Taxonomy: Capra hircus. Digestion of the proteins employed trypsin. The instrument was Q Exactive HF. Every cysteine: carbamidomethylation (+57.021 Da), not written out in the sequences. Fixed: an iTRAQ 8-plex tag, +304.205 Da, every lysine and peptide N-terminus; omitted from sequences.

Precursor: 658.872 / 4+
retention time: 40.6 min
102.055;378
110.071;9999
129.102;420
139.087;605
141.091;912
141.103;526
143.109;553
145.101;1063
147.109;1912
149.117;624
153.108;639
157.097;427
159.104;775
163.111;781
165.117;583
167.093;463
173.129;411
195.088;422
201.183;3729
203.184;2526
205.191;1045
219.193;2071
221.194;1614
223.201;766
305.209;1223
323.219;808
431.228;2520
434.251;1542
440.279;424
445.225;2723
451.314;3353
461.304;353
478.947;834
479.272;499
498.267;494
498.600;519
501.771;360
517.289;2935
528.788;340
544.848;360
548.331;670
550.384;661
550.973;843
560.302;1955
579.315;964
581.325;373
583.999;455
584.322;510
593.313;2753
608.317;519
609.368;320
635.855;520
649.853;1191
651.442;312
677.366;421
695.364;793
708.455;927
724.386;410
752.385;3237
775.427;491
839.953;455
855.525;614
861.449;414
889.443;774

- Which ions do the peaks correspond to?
  - y1, 451.314
- y2, 550.384
- y4, 708.455
- y5, 855.525
- b1, 434.251
- b2, 581.325
- b4, 695.364
- b5, 752.385
- b6, 889.443
- b6^2, 445.225
- b7^2, 501.771
- b8^3, 478.947
- b9^2, 775.427
- b9^3, 517.289
- b10^2, 839.953
- b10^3, 560.302
- a5, 724.386
- a6, 861.449
- internal GH-CO, 167.093
- internal GH, 195.088
- internal KD, 548.331
- E immonium, 102.055
- H immonium, 110.071
- intact tag, 305.209

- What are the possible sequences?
  EFGGGHIKDEVFGTVK (99%)

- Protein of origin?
  Twinfilin-1 (TWF1, A0A452FT74), residues 145 to 160.